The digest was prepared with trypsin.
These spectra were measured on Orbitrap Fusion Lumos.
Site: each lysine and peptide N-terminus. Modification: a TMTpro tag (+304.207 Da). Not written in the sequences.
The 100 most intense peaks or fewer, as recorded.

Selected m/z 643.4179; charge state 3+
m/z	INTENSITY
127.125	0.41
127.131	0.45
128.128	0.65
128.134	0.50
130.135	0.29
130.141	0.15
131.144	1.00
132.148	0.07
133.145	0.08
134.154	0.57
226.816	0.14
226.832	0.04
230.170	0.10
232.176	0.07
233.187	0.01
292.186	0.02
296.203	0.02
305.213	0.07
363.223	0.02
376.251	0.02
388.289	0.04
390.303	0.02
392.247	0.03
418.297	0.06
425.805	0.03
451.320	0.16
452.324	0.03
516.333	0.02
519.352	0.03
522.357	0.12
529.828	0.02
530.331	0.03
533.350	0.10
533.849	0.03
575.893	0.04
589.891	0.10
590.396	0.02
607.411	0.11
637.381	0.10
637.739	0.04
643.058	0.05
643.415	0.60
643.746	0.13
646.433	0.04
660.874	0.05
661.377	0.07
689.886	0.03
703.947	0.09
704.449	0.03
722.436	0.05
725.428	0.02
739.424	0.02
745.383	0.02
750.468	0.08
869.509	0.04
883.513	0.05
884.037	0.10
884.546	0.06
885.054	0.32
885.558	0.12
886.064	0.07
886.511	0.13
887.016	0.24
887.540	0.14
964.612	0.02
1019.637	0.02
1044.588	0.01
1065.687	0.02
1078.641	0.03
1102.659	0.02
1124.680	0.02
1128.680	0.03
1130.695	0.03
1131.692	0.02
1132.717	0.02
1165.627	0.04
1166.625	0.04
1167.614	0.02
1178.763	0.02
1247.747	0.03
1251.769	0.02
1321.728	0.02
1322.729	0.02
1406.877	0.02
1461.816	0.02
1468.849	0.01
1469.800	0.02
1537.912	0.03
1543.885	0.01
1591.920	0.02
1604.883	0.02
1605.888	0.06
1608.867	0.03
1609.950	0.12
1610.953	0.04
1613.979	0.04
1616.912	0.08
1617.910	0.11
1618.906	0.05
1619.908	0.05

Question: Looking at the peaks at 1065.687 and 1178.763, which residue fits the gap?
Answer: The observed gap, 113.076, agrees with the residue mass of leucine or isoleucine (L/I), 113.084.

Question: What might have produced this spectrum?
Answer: LKNTLIDAK
Estimated probability: 0.99

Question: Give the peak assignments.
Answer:
ion	m/z
reporter	131.144
reporter	128.128
precursor(3+)	643.415
reporter	134.154
reporter	128.134
reporter	127.131
reporter	127.125
reporter	130.135
y1	451.320
reporter	130.141
precursor(3+) M+1	643.746
y2	522.357
b5(2+)	589.891
y3	637.381
b4(2+)	533.350
b7(2+)	703.947
reporter	133.145
y4	750.468
intact tag	305.213
reporter	132.148
b1	418.297
precursor-NH3(3+)	637.739
b6(2+)	646.433
y7	1078.641
y1 M+1	452.324
b2(2+)	425.805
b4(2+) M+1	533.849
b7(2+) M+1	704.449
b5(2+) M+1	590.396
b5	1178.763
y6	964.612
b4	1065.687
a1	390.303
b7	1406.877

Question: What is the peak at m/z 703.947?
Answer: The m/z 703.947 peak is b7(2+), meaning the first 7 residues (LKNTLID), charge 2+.

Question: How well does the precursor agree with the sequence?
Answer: The theoretical value, m/z 643.4169, yields a relative error of +1.6 ppm.